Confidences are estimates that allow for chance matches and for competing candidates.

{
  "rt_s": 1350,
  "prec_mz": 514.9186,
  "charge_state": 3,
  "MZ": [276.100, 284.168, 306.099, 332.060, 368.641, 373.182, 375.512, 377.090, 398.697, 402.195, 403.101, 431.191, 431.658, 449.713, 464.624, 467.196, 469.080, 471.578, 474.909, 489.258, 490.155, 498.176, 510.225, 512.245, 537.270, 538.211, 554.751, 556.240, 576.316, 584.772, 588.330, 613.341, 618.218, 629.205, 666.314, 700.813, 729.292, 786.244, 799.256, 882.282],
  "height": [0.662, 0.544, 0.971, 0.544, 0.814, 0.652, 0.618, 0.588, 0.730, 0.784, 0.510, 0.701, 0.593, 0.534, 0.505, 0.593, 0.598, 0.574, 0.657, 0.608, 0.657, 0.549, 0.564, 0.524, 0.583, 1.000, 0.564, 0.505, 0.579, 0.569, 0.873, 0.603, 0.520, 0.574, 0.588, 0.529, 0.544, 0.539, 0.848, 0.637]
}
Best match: SAKDIDGHMVNLDK
Confidence: low
Measured neutral mass: 1541.734 Da
Peaks accounted for:
  402.195 b4
  489.258 y4
  584.772 b11 2+
  588.330 y5

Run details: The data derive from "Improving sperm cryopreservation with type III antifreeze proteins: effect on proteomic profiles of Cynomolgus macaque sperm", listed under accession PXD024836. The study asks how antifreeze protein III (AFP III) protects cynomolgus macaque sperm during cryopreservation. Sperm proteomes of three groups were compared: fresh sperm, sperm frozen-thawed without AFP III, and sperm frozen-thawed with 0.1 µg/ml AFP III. Sample details: organism: Macaca fascicularis; material: sperm. Proteolysis: trypsin. Measurements were performed with timsTOF Pro as the instrument.